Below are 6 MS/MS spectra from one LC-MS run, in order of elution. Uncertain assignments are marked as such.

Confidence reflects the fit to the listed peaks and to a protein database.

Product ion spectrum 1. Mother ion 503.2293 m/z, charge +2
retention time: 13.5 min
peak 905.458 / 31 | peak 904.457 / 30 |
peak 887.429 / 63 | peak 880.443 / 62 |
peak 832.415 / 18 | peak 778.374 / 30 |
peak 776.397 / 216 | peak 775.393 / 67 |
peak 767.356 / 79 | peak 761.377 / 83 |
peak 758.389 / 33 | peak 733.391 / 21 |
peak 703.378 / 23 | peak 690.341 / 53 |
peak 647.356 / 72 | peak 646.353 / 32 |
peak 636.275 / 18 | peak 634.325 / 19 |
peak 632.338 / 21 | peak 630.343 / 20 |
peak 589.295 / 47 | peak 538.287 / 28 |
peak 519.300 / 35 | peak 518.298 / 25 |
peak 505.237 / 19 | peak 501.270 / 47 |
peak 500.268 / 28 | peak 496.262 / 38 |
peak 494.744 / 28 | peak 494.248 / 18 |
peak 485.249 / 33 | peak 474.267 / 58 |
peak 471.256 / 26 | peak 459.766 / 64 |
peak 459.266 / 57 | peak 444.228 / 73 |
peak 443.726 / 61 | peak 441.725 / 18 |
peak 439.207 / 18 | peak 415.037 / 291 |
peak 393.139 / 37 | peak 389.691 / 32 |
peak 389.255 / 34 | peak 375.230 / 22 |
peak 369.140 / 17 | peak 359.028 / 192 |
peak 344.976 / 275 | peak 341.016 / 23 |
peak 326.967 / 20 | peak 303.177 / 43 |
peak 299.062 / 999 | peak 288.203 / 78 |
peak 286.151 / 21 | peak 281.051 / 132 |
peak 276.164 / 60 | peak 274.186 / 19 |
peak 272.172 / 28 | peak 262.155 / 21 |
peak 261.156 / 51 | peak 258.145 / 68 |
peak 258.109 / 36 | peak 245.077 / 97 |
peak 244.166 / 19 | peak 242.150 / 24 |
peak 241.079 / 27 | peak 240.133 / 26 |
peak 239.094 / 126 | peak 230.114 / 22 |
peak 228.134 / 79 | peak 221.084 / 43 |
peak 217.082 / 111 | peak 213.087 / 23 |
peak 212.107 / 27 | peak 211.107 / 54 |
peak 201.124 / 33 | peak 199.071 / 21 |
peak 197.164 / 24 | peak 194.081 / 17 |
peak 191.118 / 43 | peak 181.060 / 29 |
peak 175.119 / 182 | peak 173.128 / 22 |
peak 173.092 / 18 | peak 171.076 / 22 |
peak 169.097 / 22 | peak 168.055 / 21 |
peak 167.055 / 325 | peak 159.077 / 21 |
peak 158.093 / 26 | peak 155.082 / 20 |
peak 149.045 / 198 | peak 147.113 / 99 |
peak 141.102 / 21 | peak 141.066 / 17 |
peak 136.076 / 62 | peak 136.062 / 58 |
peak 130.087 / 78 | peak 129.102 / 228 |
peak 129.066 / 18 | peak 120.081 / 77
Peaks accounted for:
| m/z | ion |
|---|---|
| 175.119 | y1 |
| 288.203 | y2 |
| 389.255 | y3 |
| 518.298 | y4 |
| 632.338 | y5 |
| 761.377 | y6 |
| 245.077 | b2 |
| 158.093 | y1-NH3 |
| 501.270 | y4-NH3 |
| 217.082 | a2 |
Assignment: EDENETLR (0.85)

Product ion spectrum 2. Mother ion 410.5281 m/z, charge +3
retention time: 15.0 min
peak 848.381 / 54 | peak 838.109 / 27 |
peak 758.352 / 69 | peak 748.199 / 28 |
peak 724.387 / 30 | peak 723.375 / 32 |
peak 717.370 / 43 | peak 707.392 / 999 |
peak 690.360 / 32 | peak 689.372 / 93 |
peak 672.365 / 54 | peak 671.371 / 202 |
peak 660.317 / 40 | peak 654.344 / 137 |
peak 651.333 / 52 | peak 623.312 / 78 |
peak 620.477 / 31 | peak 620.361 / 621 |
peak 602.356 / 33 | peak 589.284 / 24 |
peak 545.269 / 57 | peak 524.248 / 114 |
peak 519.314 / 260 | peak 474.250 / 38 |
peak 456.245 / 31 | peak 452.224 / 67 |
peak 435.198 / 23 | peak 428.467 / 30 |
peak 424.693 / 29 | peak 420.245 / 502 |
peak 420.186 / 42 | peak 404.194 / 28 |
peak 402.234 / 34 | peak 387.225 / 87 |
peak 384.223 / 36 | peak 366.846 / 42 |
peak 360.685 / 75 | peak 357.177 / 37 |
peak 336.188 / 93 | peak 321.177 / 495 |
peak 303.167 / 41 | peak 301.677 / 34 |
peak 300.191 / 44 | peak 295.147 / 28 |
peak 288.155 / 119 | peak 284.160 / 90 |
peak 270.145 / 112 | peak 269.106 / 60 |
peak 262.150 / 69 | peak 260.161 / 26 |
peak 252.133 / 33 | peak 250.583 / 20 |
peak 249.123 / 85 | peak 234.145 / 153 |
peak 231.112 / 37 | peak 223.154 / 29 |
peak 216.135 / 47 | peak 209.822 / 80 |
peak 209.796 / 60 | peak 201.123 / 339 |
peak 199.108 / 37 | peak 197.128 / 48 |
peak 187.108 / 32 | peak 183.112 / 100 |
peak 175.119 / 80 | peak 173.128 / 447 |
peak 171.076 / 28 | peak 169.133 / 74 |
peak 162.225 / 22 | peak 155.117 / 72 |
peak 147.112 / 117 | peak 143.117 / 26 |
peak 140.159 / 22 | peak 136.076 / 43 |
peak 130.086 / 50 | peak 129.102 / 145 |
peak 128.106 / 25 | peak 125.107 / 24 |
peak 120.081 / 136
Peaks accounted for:
| m/z | ion |
|---|---|
| 175.119 | y1 |
| 452.224 | y3 |
| 589.284 | y4 |
| 295.147 | y4^2 |
| 660.317 | y5 |
| 848.381 | y7 |
| 424.693 | y7^2 |
| 366.846 | y9^3 |
| 269.106 | b2 |
| 435.198 | y3-NH3 |
| 136.076 | immonium Y |
Assignment: MHIGMAHNYR (0.65)

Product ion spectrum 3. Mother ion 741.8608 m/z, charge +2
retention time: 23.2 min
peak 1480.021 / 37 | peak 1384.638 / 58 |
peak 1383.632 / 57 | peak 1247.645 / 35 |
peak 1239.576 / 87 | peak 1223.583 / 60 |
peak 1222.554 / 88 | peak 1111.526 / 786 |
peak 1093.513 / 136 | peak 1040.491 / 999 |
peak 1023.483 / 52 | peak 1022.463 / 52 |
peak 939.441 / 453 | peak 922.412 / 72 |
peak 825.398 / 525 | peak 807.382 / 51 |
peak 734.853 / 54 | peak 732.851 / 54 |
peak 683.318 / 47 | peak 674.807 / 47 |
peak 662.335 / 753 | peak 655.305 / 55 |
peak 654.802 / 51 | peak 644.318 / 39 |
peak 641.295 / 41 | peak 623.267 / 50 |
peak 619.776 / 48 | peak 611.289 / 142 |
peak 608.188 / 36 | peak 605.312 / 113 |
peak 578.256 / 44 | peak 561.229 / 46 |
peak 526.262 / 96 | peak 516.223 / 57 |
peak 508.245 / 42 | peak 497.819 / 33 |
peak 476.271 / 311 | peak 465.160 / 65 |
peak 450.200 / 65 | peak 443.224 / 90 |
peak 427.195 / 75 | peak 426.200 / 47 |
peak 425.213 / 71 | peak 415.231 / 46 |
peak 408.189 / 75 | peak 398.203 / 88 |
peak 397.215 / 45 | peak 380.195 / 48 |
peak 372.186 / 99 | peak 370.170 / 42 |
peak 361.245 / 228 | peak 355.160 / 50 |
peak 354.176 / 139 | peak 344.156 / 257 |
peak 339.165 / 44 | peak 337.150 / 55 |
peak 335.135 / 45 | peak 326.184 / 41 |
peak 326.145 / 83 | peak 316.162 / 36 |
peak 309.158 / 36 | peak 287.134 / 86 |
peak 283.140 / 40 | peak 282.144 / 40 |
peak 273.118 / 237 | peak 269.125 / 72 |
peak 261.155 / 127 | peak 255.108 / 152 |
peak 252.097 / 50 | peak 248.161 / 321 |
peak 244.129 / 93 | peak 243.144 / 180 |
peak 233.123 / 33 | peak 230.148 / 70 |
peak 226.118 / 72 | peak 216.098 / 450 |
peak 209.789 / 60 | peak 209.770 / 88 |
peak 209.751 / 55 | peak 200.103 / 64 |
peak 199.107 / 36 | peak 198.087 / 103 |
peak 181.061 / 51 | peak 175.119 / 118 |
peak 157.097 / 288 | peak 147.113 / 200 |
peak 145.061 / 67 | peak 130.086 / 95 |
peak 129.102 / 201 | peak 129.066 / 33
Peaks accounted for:
| m/z | ion |
|---|---|
| 147.113 | y1 |
| 248.161 | y2 |
| 361.245 | y3 |
| 476.271 | y4 |
| 605.312 | y5 |
| 662.335 | y6 |
| 825.398 | y7 |
| 939.441 | y8 |
| 1040.491 | y9 |
| 1111.526 | y10 |
| 1239.576 | y11 |
| 1383.632 | y13 |
| 157.097 | b2 |
| 244.129 | b3 |
| 372.186 | b4 |
| 443.224 | b5 |
| 130.086 | y1-NH3 |
| 230.148 | y2-H2O |
| 807.382 | y7-H2O |
| 922.412 | y8-NH3 |
| 1093.513 | y10-H2O |
| 1222.554 | y11-NH3 |
| 611.289 | y11-H2O^2 |
| 654.802 | y12-H2O^2 |
| 683.318 | y13-H2O^2 |
| 226.118 | b3-H2O |
| 354.176 | b4-H2O |
| 355.160 | b4-NH3 |
| 425.213 | b5-H2O |
| 426.200 | b5-NH3 |
| 526.262 | b6-H2O |
| 129.102 | a2 |
| 415.231 | a5 |
| 732.851 | parent-H2O^2 |
| 145.061 | int(GS) |
| 198.087 | int(SQ-H2O) |
| 200.103 | int(QA) |
| 216.098 | int(SQ) |
| 255.108 | int(GSQ-H2O) |
| 269.125 | int(SQA-H2O) |
| 273.118 | int(GSQ) |
| 287.134 | int(SQA) |
| 335.135 | int(NYG) |
| 344.156 | int(GSQA) |
| 450.200 | int(ATNY) |
| 465.160 | int(YGED) |
| 655.305 | y12-H2O^2+i |
| 1384.638 | y13+i |
Assignment: VGSQATNYGEDLTK (0.99)

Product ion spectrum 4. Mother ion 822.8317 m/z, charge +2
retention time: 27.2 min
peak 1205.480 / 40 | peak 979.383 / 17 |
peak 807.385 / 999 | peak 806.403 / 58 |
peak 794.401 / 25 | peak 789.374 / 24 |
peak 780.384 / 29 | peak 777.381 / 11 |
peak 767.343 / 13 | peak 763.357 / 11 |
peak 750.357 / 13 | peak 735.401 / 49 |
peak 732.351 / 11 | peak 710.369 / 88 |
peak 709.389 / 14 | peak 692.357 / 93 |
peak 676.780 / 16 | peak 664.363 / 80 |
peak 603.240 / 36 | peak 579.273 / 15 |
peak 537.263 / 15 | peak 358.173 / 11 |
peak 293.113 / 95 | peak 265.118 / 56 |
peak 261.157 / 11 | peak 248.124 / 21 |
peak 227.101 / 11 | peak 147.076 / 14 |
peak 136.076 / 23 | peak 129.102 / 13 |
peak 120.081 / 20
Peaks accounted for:
| m/z | ion |
|---|---|
| 261.157 | y2 |
| 979.383 | y8 |
| 1205.480 | y10 |
| 603.240 | y10^2 |
| 676.780 | y11^2 |
| 293.113 | b2 |
| 129.102 | y1-H2O |
| 265.118 | a2 |
| 120.081 | immonium F |
| 136.076 | immonium Y |
Assignment: YEFPETDDEEENK (0.85)

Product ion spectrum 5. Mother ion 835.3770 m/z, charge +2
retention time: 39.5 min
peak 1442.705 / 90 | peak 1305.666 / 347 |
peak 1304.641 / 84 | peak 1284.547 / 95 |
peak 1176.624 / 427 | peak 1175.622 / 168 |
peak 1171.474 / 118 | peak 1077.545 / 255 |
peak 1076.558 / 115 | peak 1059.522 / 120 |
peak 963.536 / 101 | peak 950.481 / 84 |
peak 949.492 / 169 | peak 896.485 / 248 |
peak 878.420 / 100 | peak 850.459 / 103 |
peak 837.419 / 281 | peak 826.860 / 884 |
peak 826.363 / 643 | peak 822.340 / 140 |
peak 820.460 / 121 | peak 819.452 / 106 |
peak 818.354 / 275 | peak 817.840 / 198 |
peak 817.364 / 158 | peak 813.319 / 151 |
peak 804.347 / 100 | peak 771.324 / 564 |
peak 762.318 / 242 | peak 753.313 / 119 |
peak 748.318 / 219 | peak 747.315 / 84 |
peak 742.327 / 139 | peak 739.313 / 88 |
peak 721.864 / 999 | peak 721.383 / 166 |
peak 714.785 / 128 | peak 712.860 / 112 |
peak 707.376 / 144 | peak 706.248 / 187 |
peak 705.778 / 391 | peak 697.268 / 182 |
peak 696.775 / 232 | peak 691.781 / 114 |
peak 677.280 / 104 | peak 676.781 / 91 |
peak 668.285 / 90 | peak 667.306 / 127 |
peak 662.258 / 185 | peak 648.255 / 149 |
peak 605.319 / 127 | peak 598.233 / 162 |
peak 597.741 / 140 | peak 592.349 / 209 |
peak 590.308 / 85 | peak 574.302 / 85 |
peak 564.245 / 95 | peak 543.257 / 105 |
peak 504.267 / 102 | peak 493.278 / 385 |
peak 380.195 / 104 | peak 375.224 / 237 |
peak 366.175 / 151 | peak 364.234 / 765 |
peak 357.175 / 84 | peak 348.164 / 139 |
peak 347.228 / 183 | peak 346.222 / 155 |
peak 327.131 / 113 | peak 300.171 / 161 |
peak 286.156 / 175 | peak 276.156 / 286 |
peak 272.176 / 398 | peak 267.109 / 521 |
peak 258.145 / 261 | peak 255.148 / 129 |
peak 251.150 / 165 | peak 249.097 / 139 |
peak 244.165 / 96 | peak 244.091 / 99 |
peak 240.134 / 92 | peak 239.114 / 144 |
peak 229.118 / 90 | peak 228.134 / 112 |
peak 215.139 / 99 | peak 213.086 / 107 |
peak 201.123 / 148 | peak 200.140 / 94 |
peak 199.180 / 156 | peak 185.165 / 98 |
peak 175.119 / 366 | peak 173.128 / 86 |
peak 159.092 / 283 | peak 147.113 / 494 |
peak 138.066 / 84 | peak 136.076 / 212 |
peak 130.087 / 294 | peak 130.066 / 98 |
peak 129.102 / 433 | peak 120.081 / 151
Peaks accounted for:
| m/z | ion |
|---|---|
| 147.113 | y1 |
| 347.228 | y3 |
| 590.308 | y5 |
| 564.245 | y9^2 |
| 742.327 | y12^2 |
| 300.171 | b2 |
| 543.257 | b4 |
| 129.102 | y1-H2O |
| 130.087 | y1-NH3 |
| 676.781 | y11-H2O^2 |
| 677.280 | y11-NH3^2 |
| 272.176 | a2 |
| 826.363 | parent-H2O^2 |
| 826.860 | parent-NH3^2 |
| 159.092 | immonium W |
Assignment: WLQDLQEENESLK with a calcium ion in place of two protons (+37.947 Da) (unlocalised) (0.25)

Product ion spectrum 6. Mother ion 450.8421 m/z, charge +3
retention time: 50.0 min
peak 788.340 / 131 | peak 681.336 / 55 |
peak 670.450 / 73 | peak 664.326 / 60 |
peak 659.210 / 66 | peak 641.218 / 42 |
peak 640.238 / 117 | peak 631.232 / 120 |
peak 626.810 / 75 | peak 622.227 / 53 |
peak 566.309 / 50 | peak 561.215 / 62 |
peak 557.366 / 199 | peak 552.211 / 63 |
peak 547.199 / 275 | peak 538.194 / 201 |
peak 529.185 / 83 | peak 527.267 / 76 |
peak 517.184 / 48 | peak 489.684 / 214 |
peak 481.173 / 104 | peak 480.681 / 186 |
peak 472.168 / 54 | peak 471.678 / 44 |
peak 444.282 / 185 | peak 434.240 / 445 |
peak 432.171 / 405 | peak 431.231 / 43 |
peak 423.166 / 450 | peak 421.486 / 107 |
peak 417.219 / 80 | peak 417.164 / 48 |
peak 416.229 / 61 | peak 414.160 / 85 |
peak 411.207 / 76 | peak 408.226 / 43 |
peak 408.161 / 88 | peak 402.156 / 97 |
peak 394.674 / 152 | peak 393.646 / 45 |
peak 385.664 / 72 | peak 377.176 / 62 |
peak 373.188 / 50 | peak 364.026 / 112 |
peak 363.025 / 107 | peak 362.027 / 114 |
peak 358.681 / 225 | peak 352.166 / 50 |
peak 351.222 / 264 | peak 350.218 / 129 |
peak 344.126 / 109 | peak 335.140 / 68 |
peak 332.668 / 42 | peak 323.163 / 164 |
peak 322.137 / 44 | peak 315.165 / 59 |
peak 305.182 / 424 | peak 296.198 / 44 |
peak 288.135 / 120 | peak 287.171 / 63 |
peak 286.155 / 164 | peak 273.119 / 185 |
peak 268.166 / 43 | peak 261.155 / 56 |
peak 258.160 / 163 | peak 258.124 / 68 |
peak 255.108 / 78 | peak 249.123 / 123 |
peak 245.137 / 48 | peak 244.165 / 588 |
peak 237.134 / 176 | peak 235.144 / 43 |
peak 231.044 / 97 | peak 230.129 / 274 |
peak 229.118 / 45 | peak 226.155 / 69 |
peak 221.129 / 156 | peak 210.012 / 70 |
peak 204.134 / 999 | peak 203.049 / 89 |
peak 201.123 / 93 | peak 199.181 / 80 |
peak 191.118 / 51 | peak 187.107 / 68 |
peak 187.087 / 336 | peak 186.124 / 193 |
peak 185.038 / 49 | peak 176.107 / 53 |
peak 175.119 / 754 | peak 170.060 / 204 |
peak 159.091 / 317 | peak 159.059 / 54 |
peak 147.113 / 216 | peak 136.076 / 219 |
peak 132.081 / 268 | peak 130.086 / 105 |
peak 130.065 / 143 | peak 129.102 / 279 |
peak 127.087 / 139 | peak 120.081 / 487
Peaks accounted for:
| m/z | ion |
|---|---|
| 175.119 | y1 |
| 432.171 | y7^2 |
| 489.684 | y8^2 |
| 547.199 | y9^2 |
| 640.238 | y10^2 |
| 258.124 | b2 |
| 423.166 | y7-H2O^2 |
| 480.681 | y8-H2O^2 |
| 481.173 | y8-NH3^2 |
| 538.194 | y9-H2O^2 |
| 631.232 | y10-H2O^2 |
| 230.129 | a2 |
| 120.081 | immonium F |
| 159.091 | immonium W |
Assignment: AWDDFFPGSDR and a calcium ion in place of two protons (+37.947 Da), position not fixed by the fragments (0.90)

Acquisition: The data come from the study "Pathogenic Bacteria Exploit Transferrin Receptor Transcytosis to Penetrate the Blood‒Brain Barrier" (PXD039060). The sample analysed here came from Homo sapiens. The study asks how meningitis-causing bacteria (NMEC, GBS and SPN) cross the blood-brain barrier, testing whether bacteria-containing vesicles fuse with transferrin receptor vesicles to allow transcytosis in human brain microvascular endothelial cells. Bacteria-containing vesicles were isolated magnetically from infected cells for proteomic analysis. Bacteria cross-linked to magnetic beads infected HBMECs (4 h); cells lysed by needle, bacteria-containing vesicles isolated magnetically, boiled in SDS buffer, SDS-PAGE; LC-MS/MS on Q Exactive HF, Proteome Discoverer. Recorded for this sample: strain: HBMEC (human brain microvascular endothelial cells). Cleaved with trypsin. Instrument: Q Exactive HF (fragmentation by HCD).